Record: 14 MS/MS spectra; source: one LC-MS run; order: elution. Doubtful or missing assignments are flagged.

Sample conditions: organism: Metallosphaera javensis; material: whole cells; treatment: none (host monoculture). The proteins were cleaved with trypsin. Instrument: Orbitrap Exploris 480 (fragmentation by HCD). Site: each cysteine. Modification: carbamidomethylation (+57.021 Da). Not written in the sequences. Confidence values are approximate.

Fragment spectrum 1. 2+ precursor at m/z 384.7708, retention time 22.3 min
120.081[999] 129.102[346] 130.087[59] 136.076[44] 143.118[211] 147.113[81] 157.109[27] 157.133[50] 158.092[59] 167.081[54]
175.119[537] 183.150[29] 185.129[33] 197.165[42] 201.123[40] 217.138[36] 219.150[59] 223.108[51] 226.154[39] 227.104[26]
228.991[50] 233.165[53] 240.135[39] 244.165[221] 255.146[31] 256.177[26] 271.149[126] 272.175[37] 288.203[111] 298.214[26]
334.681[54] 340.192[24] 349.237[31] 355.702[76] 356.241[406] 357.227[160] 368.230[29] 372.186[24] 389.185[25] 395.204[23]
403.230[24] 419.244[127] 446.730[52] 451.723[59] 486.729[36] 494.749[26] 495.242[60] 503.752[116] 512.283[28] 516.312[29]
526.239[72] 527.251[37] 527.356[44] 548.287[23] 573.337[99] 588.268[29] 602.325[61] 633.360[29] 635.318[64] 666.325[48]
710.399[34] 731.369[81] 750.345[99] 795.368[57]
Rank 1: KIIAVPK [less likely]
Neutral mass: 767.527 Da
Assigned peaks:
y1-H2O: 129.102
y2: 244.165
y1: 147.113
y1-NH3: 130.087
y5: 527.356
y2-H2O: 226.154

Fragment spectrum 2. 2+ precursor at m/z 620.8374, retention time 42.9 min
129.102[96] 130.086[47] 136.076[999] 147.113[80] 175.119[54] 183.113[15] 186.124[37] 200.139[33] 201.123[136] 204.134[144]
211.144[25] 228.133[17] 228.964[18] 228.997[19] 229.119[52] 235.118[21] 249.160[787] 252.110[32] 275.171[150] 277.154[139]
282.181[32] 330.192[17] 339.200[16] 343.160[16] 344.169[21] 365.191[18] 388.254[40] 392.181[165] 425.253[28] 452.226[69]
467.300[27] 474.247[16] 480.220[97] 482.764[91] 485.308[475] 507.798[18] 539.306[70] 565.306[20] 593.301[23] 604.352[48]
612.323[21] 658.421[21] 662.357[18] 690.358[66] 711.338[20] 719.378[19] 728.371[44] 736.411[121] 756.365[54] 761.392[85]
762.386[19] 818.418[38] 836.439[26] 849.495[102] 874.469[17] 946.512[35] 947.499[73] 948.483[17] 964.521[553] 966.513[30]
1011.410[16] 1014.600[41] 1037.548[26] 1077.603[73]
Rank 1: YIDLNHPLAGK [almost certain]
Elemental formula: C57H89N15O16; Neutral mass: 1239.660 Da
Assigned peaks:
immonium Y: 136.076
a2: 249.160
y9: 964.521
y5: 485.308
b3: 392.181
y3: 275.171
y2: 204.134
b2: 277.154
ID-CO internal: 201.123
y7: 736.411
y8: 849.495
DLNH internal: 480.220
y1-H2O: 129.102
y9(2+): 482.764
y1: 147.113
y9-NH3: 947.499
y10: 1077.603
y10(2+): 539.306
b6: 756.365
ID internal: 229.119
y1-NH3: 130.086
a6: 728.371
y4: 388.254
y2-H2O: 186.124
y9-H2O: 946.512
LN-CO internal: 200.139
NH internal: 252.110
PLA internal: 282.181
b8: 966.513
y8(2+): 425.253
b9: 1037.548
PL internal: 211.144
p-NH3(2+): 612.323
HP internal: 235.118
y7-NH3: 719.378
LNH internal: 365.191
LN internal: 228.133
PLAG internal: 339.200
DLN internal: 343.160
y9-NH3(2+): 474.247

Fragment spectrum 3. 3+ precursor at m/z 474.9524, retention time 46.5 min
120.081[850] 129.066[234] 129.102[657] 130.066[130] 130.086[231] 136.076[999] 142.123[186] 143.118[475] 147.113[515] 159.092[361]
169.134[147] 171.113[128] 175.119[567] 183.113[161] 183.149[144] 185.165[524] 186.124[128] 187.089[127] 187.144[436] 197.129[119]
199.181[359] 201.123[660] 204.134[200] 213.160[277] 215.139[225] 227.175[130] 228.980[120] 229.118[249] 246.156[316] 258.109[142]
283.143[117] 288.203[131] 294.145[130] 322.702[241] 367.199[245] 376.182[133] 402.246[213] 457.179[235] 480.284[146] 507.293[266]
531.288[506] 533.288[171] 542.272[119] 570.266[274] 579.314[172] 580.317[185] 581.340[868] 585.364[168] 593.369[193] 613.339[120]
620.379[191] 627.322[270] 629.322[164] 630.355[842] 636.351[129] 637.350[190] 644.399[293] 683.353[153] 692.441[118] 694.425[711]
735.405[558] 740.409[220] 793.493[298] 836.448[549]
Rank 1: VVRPD(+14.02)LVVENIR [about even]; VVR(+14.02)PDLVVENIR [less likely]
Neutral mass: 1421.835 Da
Assigned peaks, taking the likeliest candidate:
b5: 581.340
y5: 630.355
b6: 694.425
y1: 175.119
y4: 531.288
b7: 793.493
y3: 402.246
y2: 288.203

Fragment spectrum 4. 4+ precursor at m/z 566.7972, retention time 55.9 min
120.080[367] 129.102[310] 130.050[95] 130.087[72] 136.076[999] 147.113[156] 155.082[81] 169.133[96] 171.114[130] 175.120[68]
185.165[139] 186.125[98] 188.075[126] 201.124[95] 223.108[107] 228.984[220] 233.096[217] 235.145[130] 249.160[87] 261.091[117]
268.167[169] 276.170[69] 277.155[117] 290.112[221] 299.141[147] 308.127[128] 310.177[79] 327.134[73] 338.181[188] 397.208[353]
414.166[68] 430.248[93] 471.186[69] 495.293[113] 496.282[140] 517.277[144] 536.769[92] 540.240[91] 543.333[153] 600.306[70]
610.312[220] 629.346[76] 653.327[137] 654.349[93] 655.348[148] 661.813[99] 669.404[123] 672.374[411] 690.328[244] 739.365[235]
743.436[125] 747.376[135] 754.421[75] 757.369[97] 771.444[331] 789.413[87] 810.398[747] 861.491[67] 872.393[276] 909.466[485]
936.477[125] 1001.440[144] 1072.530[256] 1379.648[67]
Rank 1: KFPGLEVLGSYYVAEDGKYK isolated at M+1 [almost certain]
Elemental formula: C107H159N23O31; Neutral mass: 2263.160 Da (M+1 peak)
Assigned peaks:
immonium Y: 136.076
y7: 810.398
y8: 909.466
b6: 672.374
immonium F: 120.080
PGLE internal: 397.208
b7: 771.444
y1-H2O: 129.102
y9: 1072.530
y12(2+): 690.328
y6: 739.365
GSY-H2O internal: 290.112
y5: 610.312
PGL internal: 268.167
y1: 147.113
b5: 543.333
b6-NH3: 655.348
YY-CO internal: 299.141
GL internal: 171.114
GSY internal: 308.127
y4: 495.293
y11(2+): 661.813
GK internal: 186.125
b4: 430.248
y9(2+): 536.769
PG internal: 155.082
y2: 310.177
b7-NH3: 754.421
YY internal: 327.134
y1-NH3: 130.087
b2: 276.170
GSYY internal: 471.186
SYY internal: 414.166
y12: 1379.648

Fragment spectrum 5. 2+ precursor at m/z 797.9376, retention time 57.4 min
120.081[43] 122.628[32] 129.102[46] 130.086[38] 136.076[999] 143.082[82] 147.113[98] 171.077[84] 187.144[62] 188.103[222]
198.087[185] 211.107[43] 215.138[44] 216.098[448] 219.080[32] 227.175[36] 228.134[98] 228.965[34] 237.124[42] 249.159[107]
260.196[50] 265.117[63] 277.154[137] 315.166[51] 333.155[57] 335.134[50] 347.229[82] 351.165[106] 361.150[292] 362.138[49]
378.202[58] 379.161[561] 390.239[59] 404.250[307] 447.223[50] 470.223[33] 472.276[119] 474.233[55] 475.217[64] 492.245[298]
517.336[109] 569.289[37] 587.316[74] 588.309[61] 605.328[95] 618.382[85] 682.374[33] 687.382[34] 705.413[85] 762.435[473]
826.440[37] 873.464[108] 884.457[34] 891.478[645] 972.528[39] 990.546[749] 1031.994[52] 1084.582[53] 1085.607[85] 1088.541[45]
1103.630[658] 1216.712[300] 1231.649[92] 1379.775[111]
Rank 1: NTYLLVQ(+0.98)GSTIGSIK [almost certain]
Elemental formula: C71H119N17O24; Neutral mass: 1593.861 Da
Assigned peaks:
immonium Y: 136.076
y10: 990.546
y11: 1103.630
y9: 891.478
b3: 379.161
y8: 762.435
b2: 216.098
y4: 404.250
y12: 1216.712
b4: 492.245
b3-H2O: 361.150
a2: 188.103
b2-H2O: 198.087
YL internal: 277.154
y13: 1379.775
y5: 517.336
y9-H2O: 873.464
YL-CO internal: 249.159
a3: 351.165
y1: 147.113
b5: 605.328
y7: 705.413
y6: 618.382
y3: 347.229
b5-H2O: 587.316
b4-NH3: 475.217
TY internal: 265.117
TI-CO internal: 187.144
YLL internal: 390.239
TYL internal: 378.202
b4-H2O: 474.233
y2: 260.196
b3-NH3: 362.138
y1-H2O: 129.102
TI internal: 215.138
TY-CO internal: 237.124
y10-H2O: 972.528
y1-NH3: 130.086
LL internal: 227.175

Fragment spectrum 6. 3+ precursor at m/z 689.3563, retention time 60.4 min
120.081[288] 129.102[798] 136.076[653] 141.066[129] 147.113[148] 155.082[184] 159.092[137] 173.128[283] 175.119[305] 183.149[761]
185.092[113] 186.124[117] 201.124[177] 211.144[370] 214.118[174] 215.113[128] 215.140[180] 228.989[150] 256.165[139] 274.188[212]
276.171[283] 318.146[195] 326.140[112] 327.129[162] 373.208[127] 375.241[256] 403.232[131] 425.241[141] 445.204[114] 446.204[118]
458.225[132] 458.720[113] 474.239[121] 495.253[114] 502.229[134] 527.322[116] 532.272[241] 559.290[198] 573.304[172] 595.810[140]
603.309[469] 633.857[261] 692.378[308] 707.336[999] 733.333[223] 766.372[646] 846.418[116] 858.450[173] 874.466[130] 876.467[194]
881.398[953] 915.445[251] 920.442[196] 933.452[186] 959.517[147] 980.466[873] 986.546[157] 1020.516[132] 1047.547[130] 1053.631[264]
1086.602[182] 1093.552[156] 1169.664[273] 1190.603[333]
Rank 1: KCPFEAISIVNVPDNFSK isolated at M+1 [highly likely]
Elemental formula: C93H145N23O28S; Neutral mass: 2065.047 Da (M+1 peak)
Assigned peaks:
y6: 707.336
y1-H2O: 129.102
immonium F: 120.081
b8-H2O: 915.445
b6: 733.333
y8: 920.442
b8: 933.452
b10(2+): 573.304
y1: 147.113
b8-H2O(2+): 458.225
b7: 846.418
y4: 495.253
b8-NH3(2+): 458.720

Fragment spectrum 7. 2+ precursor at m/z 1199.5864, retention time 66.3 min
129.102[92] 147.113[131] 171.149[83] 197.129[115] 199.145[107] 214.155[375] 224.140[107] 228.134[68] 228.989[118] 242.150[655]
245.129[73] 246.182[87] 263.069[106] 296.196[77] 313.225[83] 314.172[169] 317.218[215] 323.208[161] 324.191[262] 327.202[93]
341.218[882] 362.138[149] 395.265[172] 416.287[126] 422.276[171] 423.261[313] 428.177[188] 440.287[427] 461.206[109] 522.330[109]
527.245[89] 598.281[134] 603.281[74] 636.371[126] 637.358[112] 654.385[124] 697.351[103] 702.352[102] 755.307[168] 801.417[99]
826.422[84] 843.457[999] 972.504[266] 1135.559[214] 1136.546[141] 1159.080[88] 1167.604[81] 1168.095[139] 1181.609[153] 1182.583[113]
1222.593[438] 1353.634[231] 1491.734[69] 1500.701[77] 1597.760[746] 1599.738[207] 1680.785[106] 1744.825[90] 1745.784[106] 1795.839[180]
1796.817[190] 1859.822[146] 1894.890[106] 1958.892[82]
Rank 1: QLVIVDMPFMSYEPSNEVAVK isolated at M+2 [more likely than not]; QLIVVDMPFMSYEPSNEVAVK isolated at M+2 [less likely]
Neutral mass: 2397.158 Da (M+2 peak)
Assigned peaks, taking the likeliest candidate:
y8: 843.457
b3: 341.218
y14: 1597.760
b2: 242.150
y11: 1222.593
a2: 214.155
y9: 972.504
b3-NH3: 324.191
y12: 1353.634
y3: 317.218
y10: 1135.559
EPSN internal: 428.177
PFMSYE internal: 755.307
b3-H2O: 323.208
PSNEVA internal: 598.281
y1: 147.113
y4: 416.287
b2-H2O: 224.140
y1-H2O: 129.102
PSNEV internal: 527.245
y2: 246.182
a3: 313.225
y13: 1500.701
PF internal: 245.129

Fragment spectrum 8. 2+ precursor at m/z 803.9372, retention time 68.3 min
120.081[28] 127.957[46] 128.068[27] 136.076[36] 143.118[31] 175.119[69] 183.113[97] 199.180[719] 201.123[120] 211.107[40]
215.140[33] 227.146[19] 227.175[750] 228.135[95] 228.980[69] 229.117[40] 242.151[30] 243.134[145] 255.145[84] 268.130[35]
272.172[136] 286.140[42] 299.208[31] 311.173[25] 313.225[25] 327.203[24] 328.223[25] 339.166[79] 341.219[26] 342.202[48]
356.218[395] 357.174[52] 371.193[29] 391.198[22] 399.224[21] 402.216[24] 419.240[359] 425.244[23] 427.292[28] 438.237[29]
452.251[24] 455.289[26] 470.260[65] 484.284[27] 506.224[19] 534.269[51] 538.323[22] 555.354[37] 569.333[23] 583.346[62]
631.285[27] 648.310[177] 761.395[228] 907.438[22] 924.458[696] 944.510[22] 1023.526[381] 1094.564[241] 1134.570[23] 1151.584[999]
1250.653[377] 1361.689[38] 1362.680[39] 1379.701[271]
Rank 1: LLEVGAVYINDFPR isolated at M+1 [almost certain]
Elemental formula: C75H116N18O21; Neutral mass: 1605.860 Da (M+1 peak)
Assigned peaks:
y10: 1151.584
b2: 227.175
a2: 199.180
y7: 924.458
b3: 356.218
y8: 1023.526
y11: 1250.653
y3: 419.240
y12: 1379.701
y9: 1094.564
y6: 761.395
y5: 648.310
LE internal: 243.134
y2: 272.172
EV-CO internal: 201.123
IN internal: 228.135
y2-NH3: 255.145
y1: 175.119
b6: 583.346
EVGA internal: 357.174
y4: 534.269
LEV internal: 342.202
EVG internal: 286.140
EV-H2O internal: 211.107
EV internal: 229.117
y12-NH3: 1362.680
y12-H2O: 1361.689
a6: 555.354
immonium Y: 136.076
EVG-H2O internal: 268.130
LE-CO internal: 215.140
immonium F: 120.081
a4: 427.292
y5-NH3: 631.285
b4: 455.289
a3: 328.223
VGAV internal: 327.203
y3-NH3: 402.216
YIN internal: 391.198
y7-NH3: 907.438
LEVG internal: 399.224
YIND internal: 506.224

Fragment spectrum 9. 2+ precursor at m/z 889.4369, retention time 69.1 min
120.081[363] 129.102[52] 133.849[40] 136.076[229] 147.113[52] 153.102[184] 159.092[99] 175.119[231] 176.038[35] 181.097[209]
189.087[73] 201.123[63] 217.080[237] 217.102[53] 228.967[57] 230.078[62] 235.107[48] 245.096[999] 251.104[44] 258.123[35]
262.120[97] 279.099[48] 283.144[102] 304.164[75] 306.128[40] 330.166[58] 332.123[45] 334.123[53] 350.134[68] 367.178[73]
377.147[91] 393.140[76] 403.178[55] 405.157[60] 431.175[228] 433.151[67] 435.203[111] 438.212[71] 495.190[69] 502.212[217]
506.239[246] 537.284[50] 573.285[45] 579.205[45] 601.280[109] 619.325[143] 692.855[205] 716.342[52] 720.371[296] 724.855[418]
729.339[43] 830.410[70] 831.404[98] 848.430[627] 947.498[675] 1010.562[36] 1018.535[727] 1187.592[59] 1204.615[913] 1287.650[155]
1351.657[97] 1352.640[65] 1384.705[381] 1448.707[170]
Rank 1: not identified
Neutral mass: 1776.859 Da

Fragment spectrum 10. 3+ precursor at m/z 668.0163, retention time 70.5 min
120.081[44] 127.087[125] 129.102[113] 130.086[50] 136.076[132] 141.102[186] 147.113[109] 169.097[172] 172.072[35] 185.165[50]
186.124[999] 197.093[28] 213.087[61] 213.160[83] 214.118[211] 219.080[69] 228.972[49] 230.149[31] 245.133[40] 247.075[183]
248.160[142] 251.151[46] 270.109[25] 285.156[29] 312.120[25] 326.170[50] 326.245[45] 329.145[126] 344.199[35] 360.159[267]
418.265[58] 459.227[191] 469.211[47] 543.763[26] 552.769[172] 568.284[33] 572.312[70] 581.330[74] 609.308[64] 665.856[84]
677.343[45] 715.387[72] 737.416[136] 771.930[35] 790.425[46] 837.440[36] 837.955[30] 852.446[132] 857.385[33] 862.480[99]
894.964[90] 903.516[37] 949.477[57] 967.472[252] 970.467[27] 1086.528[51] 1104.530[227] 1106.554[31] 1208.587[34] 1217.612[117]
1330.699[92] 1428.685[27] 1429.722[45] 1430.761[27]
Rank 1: NVDMLVILHDN(+0.98)GVYGLTK [almost certain]
Elemental formula: C89H144N22O28S; Neutral mass: 2001.027 Da
Assigned peaks:
a2: 186.124
DML internal: 360.159
y9: 967.472
y10: 1104.530
b2: 214.118
VDML internal: 459.227
DM internal: 247.075
y10(2+): 552.769
y2: 248.160
y7: 737.416
y8: 852.446
immonium Y: 136.076
b3: 329.145
y11: 1217.612
y1-H2O: 129.102
y1: 147.113
y12: 1330.699
y16(2+): 894.964
y12(2+): 665.856
LV internal: 213.160
y5: 581.330
y13(2+): 715.387
DM-CO internal: 219.080
y11(2+): 609.308
y4: 418.265
y10-H2O: 1086.528
y1-NH3: 130.086
LV-CO internal: 185.165
LH internal: 251.151
LVI internal: 326.245
ML internal: 245.133
y14(2+): 771.930
MLV internal: 344.199
y2-H2O: 230.149
b2-NH3: 197.093
y10-H2O(2+): 543.763
b3-NH3: 312.120

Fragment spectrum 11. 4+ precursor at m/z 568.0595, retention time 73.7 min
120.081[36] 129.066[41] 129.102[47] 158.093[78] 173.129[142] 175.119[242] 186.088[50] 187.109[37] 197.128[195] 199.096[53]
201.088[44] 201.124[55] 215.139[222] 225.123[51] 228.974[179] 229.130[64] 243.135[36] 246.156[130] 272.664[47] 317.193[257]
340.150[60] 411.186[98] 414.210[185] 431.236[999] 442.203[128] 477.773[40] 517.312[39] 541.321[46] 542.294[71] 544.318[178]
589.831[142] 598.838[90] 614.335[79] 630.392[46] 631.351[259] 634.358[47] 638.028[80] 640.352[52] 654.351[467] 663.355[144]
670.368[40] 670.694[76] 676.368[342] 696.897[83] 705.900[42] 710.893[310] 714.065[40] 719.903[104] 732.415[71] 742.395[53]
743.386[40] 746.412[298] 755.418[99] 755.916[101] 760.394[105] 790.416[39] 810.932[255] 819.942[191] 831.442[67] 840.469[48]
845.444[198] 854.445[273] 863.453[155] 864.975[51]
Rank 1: EIDALQK(+14.02)LRDEIAESLNAAR [about even]; EIDALQKLR(+14.02)DEIAESLNAAR [less likely]; EIDALQKLRD(+14.02)EIAESLNAAR [less likely]
Neutral mass: 2268.209 Da
Assigned peaks, taking the likeliest candidate:
y4: 431.236
b11-H2O(2+): 654.351
y18(3+): 676.368
b12-H2O(2+): 710.893
b13-H2O(2+): 746.412
b15-H2O(2+): 854.445
y6: 631.351
y3: 317.193
b14-H2O(2+): 810.932
y1: 175.119
a2: 215.139
b14(2+): 819.942
y4-NH3: 414.210
y5: 544.318
b15(2+): 863.453
b11(2+): 663.355
SL-CO internal: 173.129
b10-H2O(2+): 589.831
y2: 246.156
y7: 760.394
b12(2+): 719.903
b13(2+) 13C: 755.916
b13(2+): 755.418
b4-H2O: 411.186
b10(2+): 598.838
y17(3+): 638.028
y1-NH3: 158.093
y8: 831.442
y2-NH3: 229.130
b3-H2O: 340.150
SL internal: 201.124
y7-H2O: 742.395
b2-H2O: 225.123
NA internal: 186.088
y5(2+): 272.664
b9(2+): 541.321
AE internal: 201.088
y19(3+): 714.065
b2: 243.135

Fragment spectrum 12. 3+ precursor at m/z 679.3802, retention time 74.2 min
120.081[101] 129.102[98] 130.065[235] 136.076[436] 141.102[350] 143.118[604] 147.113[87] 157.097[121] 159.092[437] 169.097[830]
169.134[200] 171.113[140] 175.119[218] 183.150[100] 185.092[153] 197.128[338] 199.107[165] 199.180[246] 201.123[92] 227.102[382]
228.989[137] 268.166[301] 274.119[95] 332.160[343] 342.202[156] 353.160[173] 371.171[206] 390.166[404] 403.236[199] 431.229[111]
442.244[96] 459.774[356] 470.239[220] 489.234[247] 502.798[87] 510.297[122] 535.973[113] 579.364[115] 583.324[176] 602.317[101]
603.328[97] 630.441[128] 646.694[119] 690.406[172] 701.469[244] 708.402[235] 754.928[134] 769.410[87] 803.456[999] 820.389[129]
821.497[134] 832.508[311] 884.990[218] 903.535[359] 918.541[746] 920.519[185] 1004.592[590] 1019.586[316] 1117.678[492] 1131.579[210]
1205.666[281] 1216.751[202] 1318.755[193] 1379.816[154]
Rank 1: VPAYPEYVLTALASMK(+14.02)LR [more likely than not]
Neutral mass: 2035.119 Da
Assigned peaks:
y14(2+): 803.456
y9: 1004.592
y10: 1117.678
immonium Y: 136.076
YPE internal: 390.166
PAY internal: 332.160
b2: 197.128
y7: 832.508
b3: 268.166
PEYV internal: 489.234
y1: 175.119
y15(2+): 884.990
y11: 1216.751
a2: 169.134
a4: 403.236
y12(2+): 690.406
y12: 1379.816
y13(2+): 754.928
b7: 820.389
b4: 431.229
PEYVL internal: 602.317
y9(2+): 502.798

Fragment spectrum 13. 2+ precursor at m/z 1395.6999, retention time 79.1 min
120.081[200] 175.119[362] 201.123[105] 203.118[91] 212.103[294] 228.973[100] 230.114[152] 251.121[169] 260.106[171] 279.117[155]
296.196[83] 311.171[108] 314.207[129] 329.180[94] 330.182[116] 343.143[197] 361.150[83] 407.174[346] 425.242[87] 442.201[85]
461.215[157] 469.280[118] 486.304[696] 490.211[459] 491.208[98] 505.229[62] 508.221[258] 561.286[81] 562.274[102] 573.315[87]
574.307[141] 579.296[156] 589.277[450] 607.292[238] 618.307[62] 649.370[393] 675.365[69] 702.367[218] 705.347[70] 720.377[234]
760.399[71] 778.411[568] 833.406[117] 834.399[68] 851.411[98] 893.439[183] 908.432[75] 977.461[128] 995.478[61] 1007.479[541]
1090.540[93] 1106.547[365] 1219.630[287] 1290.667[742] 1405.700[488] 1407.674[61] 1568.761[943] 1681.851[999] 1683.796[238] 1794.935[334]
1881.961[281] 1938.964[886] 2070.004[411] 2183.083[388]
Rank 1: FMQTVLMGSIIYDALVNDEYPTIR isolated at M+1 [almost certain]
Elemental formula: C126H197N29O38S2; Neutral mass: 2789.385 Da (M+1 peak)
Assigned peaks:
y14: 1681.851
y13: 1568.761
y17: 1938.964
y11: 1290.667
y4: 486.304
y6: 778.411
y8: 1007.479
y12: 1405.700
b4-H2O: 490.211
b5-H2O: 589.277
y18: 2070.004
y5: 649.370
y19: 2183.083
y9: 1106.547
y1: 175.119
b3: 407.174
y15: 1794.935
QT-H2O internal: 212.103
y10: 1219.630
y16: 1881.961
b4: 508.221
b5: 607.292
b6: 720.377
b6-H2O: 702.367
immonium F: 120.081
y7: 893.439
MQ internal: 260.106
a2: 251.121
a5: 579.296
b2: 279.117
QT internal: 230.114
TVL internal: 314.207
b9-H2O: 977.461
y4-NH3: 469.280
b7-H2O: 833.406
QTV-H2O internal: 311.171
TV internal: 201.123
b7: 851.411
QTV internal: 329.180
b10-H2O: 1090.540
TVL-H2O internal: 296.196
b8: 908.432
y6-H2O: 760.399
b7-NH3: 834.399
b9: 995.478

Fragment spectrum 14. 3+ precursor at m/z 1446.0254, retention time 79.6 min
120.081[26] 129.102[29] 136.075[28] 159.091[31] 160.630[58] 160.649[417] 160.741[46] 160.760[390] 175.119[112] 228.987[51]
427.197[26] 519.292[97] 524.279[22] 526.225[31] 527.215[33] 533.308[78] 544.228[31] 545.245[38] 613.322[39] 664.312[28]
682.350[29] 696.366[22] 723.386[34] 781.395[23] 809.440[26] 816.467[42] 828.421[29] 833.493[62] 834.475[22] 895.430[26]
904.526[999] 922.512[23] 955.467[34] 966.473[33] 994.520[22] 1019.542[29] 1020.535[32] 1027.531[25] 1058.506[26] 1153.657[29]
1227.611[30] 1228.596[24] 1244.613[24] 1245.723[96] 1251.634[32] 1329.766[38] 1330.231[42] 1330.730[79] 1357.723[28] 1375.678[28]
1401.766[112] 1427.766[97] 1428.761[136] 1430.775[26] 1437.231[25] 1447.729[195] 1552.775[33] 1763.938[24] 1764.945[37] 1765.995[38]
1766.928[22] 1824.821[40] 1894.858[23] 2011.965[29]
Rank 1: QGGSVDPATDKPIGTIEQMLESAIAGETYEWTQM(+15.99)YPGFAK isolated at M+3 [about even]
Neutral mass: 4335.054 Da (M+3 peak)
Assigned peaks:
y5: 519.292
b6-NH3: 527.215
b6: 544.228
b6-H2O: 526.225
immonium W: 159.091
y6: 682.350
y1-H2O: 129.102
immonium Y: 136.075
y9: 1058.506
immonium F: 120.081
y16: 1894.858